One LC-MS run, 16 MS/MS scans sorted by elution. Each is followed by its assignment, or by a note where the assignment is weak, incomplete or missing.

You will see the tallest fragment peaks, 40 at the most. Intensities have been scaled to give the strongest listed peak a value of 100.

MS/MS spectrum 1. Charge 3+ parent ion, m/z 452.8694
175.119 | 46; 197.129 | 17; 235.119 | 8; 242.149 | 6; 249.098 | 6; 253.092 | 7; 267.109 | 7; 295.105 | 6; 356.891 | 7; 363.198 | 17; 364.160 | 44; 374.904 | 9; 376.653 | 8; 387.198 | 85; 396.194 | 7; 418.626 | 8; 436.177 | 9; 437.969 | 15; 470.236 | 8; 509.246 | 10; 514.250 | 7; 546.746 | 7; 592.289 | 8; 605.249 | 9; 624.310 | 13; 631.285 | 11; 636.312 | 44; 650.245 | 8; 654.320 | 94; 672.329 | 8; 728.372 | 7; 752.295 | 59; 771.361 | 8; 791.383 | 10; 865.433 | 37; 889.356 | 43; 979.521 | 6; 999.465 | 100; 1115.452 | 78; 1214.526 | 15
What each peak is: y1 at 175.12, y3 at 387.20, y6 at 752.30, y6++ at 376.65, y7 at 889.36, y9 at 1115.45, y10 at 1214.53, b3 at 242.15, y4-H3PO4 at 470.24, y6-H3PO4 at 654.32, y7-H3PO4 at 791.38, y7-H3PO4++ at 396.19, y7-H2O++ at 436.18, y9-H3PO4++ at 509.25, internal-VP at 197.13, internal-HP at 235.12, internal-EH-H2O at 249.10, internal-EH at 267.11, internal-PEH at 364.16
Top hit: AAVPEHPST[Phospho]PDR
Confidence: 90%
Runners-up: AAVPEHPS[Phospho]TPDR, probability 5%
Error: -0.5 ppm; Backbone bonds with an ion: 6 of 11; Order not shown by the fragments: P4-E5, P7-T9, P10-D11

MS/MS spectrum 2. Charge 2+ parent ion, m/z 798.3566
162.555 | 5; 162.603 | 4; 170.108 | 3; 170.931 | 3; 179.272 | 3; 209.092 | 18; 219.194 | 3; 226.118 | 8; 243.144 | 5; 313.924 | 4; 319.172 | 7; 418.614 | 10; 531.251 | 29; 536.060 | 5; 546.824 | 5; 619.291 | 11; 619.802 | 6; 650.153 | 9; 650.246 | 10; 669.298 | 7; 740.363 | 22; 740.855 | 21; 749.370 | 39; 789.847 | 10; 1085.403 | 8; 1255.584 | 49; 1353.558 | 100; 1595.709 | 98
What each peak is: y3 at 319.17, y5 at 531.25, y13 at 1353.56, b2 at 243.14, y13-H3PO4 at 1255.58, b2-NH3 at 226.12, p-H3PO4++ at 749.37, p-NH3++ at 789.85, p at 1595.71
Top hit: NKPGVESVSS[Phospho]PDSGR
Confidence: 35%
Runners-up: NKPGVES[Phospho]VSSPDSGR, probability 10%; NKPGVESVS[Phospho]SPDSGR, probability 10%

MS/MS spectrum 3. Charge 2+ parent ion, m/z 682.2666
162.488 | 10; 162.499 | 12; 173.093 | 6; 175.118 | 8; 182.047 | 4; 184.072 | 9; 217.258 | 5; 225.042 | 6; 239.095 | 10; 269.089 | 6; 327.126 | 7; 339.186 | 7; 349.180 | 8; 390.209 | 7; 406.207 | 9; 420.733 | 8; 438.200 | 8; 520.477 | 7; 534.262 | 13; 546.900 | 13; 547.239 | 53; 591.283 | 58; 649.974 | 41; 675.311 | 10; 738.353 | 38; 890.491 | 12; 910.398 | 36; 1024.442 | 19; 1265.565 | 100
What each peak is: y1 at 175.12, y3 at 349.18, y4 at 406.21, y6 at 534.26, y7 at 591.28, y8 at 738.35, y10 at 910.40, y12 at 1024.44, b2 at 173.09, y13-H3PO4++ at 547.24
Top hit: TAS[Phospho]GGGDFGGAGSSR
Confidence: 95%
Error: -1.1 ppm; Backbone bonds with an ion: 9 of 14; Order not shown by the fragments: T1-A2, G6-D7, G10-A11

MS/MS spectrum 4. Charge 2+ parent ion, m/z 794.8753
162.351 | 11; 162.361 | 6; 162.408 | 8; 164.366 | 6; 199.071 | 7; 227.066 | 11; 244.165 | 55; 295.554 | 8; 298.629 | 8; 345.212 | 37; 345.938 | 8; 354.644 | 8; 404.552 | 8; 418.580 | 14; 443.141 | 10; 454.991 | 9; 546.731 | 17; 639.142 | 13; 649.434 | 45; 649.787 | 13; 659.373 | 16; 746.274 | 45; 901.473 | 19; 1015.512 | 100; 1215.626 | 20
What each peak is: y2 at 244.17, y3 at 345.21, y6 at 659.37, y8 at 901.47, y9 at 1015.51, y11 at 1215.63, b2-H2O at 227.07, b4-H2O at 443.14
Top hit: EDESLNNQNSLTPK
Confidence: 90%
Error: -1.0 ppm; Backbone bonds with an ion: 6 of 13; Protein: Chondroitin sulfate proteoglycan 5b isoform X1 (cspg5b, A0A6P6RIY3); Order not shown by the fragments: E1-E3, S4-L5, N7-Q8, N9-L11, P13-K14

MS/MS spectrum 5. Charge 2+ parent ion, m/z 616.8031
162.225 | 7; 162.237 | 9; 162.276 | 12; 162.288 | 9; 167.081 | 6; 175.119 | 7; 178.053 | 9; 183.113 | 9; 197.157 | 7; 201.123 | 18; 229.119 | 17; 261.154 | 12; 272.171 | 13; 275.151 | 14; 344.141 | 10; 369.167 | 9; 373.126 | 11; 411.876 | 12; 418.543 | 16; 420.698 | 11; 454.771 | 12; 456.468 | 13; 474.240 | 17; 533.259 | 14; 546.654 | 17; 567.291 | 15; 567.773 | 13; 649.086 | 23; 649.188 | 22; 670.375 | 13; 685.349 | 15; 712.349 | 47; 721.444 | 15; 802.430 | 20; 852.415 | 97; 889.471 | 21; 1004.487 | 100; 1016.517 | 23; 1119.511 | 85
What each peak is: y7 at 802.43, y8 at 889.47, y9 at 1004.49, y10 at 1119.51, b2 at 229.12, b3 at 344.14, y6-NH3 at 670.38, a2 at 201.12
Top hit: IDDSDQGELIK
Confidence: 90%
Error: -1.3 ppm; Backbone bonds with an ion: 4 of 10; Protein: Microtubule-associated protein 1B (LOC113076140, A0A6P6N644); Order not shown by the fragments: D5-K11

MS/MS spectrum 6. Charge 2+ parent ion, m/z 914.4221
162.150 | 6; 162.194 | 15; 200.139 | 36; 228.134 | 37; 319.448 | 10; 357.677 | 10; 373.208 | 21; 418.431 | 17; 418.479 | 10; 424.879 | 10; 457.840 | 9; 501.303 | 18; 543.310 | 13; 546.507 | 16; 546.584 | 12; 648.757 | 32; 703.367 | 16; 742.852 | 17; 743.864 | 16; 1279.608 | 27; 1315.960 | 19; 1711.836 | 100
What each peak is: y3 at 373.21, y4 at 501.30, y6 at 703.37, b2 at 228.13, a2 at 200.14
Top hit: NLTSSS[Phospho]LNDISDKPEK
Confidence: 30%
Runners-up: NLTSS[Phospho]SLNDISDKPEK, probability 20%; NLTS[Phospho]SSLNDISDKPEK, probability 20%; NLT[Phospho]SSSLNDISDKPEK, probability 10%

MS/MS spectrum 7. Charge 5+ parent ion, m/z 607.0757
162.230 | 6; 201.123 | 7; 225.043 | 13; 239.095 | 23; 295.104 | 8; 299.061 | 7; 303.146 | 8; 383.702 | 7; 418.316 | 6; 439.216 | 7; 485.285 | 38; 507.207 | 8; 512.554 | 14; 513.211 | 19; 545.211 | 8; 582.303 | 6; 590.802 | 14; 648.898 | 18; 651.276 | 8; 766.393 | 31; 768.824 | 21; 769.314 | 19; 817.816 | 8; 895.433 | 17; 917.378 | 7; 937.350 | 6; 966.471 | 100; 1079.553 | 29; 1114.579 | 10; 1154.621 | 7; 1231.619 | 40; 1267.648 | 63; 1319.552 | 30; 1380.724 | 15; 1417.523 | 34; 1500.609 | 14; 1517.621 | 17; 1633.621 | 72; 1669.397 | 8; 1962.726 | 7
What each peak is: y4 at 485.29, y7 at 766.39, y7++ at 383.70, y8 at 895.43, y9 at 966.47, y10 at 1079.55, y11++ at 590.80, y12 at 1267.65, y13 at 1380.72, b7 at 937.35, b11 at 1417.52, y8-H2O++ at 439.22, y11-NH3++ at 582.30, b2-NH3 at 303.15, b11-H3PO4 at 1319.55, b13-H2O at 1633.62, b13-NH3++ at 817.82, b15-H2O++ at 917.38, internal-SL at 201.12
Top hit: YRPS[Phospho]SEHHNDNFSLSTIAEGSHPNVR
Confidence: 45%
Runners-up: YRPSS[Phospho]EHHNDNFSLSTIAEGSHPNVR, probability 40%

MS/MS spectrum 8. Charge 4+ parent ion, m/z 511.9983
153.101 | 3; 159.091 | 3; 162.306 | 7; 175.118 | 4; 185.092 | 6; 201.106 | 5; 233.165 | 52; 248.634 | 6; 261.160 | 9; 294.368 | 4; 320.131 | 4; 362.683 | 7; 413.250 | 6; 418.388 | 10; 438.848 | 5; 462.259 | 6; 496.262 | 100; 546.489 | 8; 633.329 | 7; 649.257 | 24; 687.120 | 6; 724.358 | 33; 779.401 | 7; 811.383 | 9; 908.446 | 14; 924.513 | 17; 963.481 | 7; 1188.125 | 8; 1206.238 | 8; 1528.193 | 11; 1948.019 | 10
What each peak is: y1 at 175.12, y4 at 496.26, y4++ at 248.63, y6 at 724.36, y6++ at 362.68, y7 at 811.38, y8 at 908.45, b2 at 261.16, b4-H2O at 413.25, a2 at 233.17, internal-PS at 185.09
Top hit: FILGKNPS[Phospho]EAPSPMPSHR
Confidence: 90%
Error: +1.9 ppm; Backbone bonds with an ion: 6 of 17; Order not shown by the fragments: F1-I2, L3-A10, P13-M14, P15-H17

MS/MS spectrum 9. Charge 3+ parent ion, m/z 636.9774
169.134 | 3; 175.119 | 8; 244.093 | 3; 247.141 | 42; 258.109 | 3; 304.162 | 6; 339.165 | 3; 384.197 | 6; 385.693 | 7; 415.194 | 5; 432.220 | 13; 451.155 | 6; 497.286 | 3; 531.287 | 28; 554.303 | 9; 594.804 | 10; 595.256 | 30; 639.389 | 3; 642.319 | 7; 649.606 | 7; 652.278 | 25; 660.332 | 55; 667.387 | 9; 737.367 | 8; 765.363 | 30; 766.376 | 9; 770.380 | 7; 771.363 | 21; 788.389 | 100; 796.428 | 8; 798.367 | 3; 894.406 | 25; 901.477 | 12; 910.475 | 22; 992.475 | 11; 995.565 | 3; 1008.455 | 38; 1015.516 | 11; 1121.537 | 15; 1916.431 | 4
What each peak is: y1 at 175.12, y2 at 304.16, y3 at 432.22, y4 at 531.29, y5 at 660.33, y6 at 788.39, y7 at 901.48, y8 at 1015.52, b5 at 595.26, b6 at 652.28, b7 at 765.36, b8 at 894.41, b9 at 1008.46, b10 at 1121.54, y3-NH3 at 415.19, y5-H2O at 642.32, y6-H2O at 770.38, y6-NH3 at 771.36, y6-H2O++ at 385.69, b4-H3PO4 at 384.20, b5-H3PO4 at 497.29, b6-H3PO4 at 554.30, b7-H3PO4 at 667.39, b8-H3PO4 at 796.43, b9-H3PO4 at 910.48, a7 at 737.37, internal-EN at 244.09, internal-QE at 258.11
Top hit: RSS[Phospho]AIGIENIQEVQER
Confidence: 55%
Runners-up: RS[Phospho]SAIGIENIQEVQER, probability 45%

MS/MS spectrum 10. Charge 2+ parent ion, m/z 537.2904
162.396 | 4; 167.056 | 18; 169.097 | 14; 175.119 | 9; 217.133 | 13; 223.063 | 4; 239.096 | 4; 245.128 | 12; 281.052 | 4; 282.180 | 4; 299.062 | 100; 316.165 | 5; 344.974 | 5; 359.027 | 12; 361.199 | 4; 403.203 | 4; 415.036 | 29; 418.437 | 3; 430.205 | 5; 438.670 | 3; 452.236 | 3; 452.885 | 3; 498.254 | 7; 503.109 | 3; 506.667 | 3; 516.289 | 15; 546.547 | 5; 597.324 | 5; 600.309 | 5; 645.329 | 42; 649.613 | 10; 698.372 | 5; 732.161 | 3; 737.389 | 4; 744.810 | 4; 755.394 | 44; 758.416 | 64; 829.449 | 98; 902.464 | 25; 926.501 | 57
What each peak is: y1 at 175.12, y3 at 403.20, y4 at 516.29, y5 at 645.33, y6 at 758.42, y7 at 829.45, y8 at 926.50, b2 at 245.13, b3 at 316.17, a2 at 217.13, internal-PA at 169.10, internal-PAL at 282.18
Top hit: FPALELNNR
Confidence: 99%
Error: -0.3 ppm; Backbone bonds with an ion: 7 of 8; Order not shown by the fragments: none

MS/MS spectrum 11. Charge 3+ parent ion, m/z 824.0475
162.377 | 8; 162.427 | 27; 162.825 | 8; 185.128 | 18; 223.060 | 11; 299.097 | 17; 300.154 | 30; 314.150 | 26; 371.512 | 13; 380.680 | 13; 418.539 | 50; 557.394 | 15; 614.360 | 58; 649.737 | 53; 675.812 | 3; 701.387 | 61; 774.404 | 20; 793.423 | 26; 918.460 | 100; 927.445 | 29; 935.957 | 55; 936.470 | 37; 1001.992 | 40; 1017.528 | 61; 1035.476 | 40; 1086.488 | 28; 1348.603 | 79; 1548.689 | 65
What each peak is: y7 at 774.40, y9 at 918.46, y10 at 1017.53, y15++ at 793.42, b2 at 185.13, b3 at 300.15, y18-H3PO4++ at 935.96
Top hit: LADAMSES[Phospho]PSRDIVGSGTAELQR
Confidence: 75%
Runners-up: LADAMS[Phospho]ESPSRDIVGSGTAELQR, probability 15%
Protein: BCAS3 microtubule associated cell migration factor (bcas3, A0A6P6LC79)

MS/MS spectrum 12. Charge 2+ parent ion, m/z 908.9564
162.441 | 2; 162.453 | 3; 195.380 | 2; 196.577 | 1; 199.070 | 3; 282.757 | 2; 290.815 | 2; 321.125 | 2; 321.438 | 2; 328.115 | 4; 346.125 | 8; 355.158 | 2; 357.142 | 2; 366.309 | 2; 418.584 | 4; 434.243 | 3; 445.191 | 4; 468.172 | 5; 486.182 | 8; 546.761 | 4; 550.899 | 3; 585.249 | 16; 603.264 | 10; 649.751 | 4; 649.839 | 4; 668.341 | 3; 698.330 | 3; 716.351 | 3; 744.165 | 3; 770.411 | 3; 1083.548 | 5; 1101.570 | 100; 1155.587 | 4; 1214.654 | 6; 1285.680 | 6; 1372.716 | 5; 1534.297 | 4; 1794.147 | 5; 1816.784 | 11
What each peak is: y3 at 434.24, y9 at 1101.57, y10 at 1214.65, y11 at 1285.68, y12 at 1372.72, b3 at 346.13, b4 at 445.19, b6 at 603.26, b7 at 716.35, y9-H2O at 1083.55, b2-H2O at 199.07, b3-H2O at 328.12, b6-H2O at 585.25, b7-H2O at 698.33, internal-PQNSQL at 668.34
Top hit: DTEVSAIPQNSQLTWK
Confidence: 90%
Error: -1.1 ppm; Backbone bonds with an ion: 6 of 15; Order not shown by the fragments: D1-E3, P8-L13, T14-K16

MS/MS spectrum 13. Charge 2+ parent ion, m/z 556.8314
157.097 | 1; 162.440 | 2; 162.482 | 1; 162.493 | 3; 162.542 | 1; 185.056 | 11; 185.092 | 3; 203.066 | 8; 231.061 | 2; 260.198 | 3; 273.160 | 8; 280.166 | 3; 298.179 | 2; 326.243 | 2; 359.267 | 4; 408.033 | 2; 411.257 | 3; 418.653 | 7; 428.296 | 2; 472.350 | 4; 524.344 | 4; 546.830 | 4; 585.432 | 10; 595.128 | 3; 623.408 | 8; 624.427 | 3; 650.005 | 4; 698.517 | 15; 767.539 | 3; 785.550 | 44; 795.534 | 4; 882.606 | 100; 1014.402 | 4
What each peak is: y2 at 260.20, y3 at 359.27, y4 at 472.35, y5 at 585.43, y6 at 698.52, y7 at 785.55, y8 at 882.61, b2 at 231.06, y7-H2O at 767.54, a2 at 203.07, internal-PS-CO at 157.10, internal-PS at 185.09, internal-PSL-H2O at 280.17, internal-PSL at 298.18, internal-LLV at 326.24, internal-PSLLL at 524.34
Top hit: DDPSLLLVLK
Confidence: 99%
Error: -0.6 ppm; Backbone bonds with an ion: 7 of 9; Order not shown by the fragments: L9-K10

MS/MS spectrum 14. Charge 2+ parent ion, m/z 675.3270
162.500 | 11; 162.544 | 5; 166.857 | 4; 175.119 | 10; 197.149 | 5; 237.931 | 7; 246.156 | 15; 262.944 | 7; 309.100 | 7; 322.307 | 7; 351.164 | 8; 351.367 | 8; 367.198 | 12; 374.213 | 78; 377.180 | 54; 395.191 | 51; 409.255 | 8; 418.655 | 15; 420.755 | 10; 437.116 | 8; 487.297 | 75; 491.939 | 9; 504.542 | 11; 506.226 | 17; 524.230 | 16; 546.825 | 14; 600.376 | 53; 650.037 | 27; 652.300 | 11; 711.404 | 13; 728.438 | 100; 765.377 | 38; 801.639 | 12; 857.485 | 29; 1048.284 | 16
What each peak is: y1 at 175.12, y2 at 246.16, y3 at 374.21, y4 at 487.30, y5 at 600.38, y6 at 728.44, y7 at 857.49, y6-NH3 at 711.40, b4-H3PO4 at 395.19, b5-H3PO4 at 524.23, b6-H3PO4 at 652.30, b7-H3PO4 at 765.38
Top hit: [Gln->pyro-Glu]-QLS[Phospho]TEQLIQAR
Confidence: 60%
Runners-up: [Gln->pyro-Glu]-QLST[Phospho]EQLIQAR, probability 40%

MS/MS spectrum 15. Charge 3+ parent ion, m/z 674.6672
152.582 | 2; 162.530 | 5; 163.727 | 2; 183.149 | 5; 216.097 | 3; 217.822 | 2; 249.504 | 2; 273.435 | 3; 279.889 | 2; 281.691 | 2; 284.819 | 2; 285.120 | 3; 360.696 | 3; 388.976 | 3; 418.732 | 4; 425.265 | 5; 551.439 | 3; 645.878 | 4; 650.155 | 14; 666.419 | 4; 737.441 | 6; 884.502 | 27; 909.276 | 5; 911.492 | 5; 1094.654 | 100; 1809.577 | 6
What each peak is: y3 at 425.27, y6 at 737.44, y7 at 884.50, y9 at 1094.65, y11++ at 645.88, b2 at 216.10, b3-H3PO4 at 285.12
Top hit: SQS[Phospho]FSDPVPIFAQLHLR
Confidence: 60%
Runners-up: SQSFS[Phospho]DPVPIFAQLHLR, probability 30%
Protein: non-specific serine/threonine protein kinase (LOC113085052, A0A6P6NPK2)

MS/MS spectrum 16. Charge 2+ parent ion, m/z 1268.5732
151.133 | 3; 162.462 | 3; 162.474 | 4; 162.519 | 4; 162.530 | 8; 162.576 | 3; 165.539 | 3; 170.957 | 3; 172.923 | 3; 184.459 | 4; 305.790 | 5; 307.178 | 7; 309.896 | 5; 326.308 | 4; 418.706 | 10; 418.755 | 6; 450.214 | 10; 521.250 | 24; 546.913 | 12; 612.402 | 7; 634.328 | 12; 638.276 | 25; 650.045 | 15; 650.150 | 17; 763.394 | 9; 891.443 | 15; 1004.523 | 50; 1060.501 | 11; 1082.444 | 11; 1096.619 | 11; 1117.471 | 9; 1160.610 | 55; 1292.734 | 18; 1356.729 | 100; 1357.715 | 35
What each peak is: y3 at 450.21, y4 at 521.25, y5 at 634.33, y7 at 891.44, y8 at 1004.52, y10 at 1160.61, y12 at 1356.73, y10-CH4SO at 1096.62, y12-CH4SO at 1292.73, b7-H3PO4 at 638.28, b12-H3PO4 at 1082.44
Top hit: DGVS[Phospho]PEAGDASNPVGVLQELAM[Oxidation]QR
Confidence: 75%
Runners-up: DGVSPEAGDAS[Phospho]NPVGVLQELAM[Oxidation]QR, probability 15%
Protein: Interferon-inducible double-stranded RNA-dependent protein kinase activator A homolog (LOC113053493, A0A6P6KPY5)

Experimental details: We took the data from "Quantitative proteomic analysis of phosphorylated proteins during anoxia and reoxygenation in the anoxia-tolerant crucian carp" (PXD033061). The sample material stems from Carassius carassius. Conditions of this sample: material: brain; extract: phosphopeptides (TiO2 enrichment). Digestion enzyme: trypsin. The measurements were made on Q Exactive.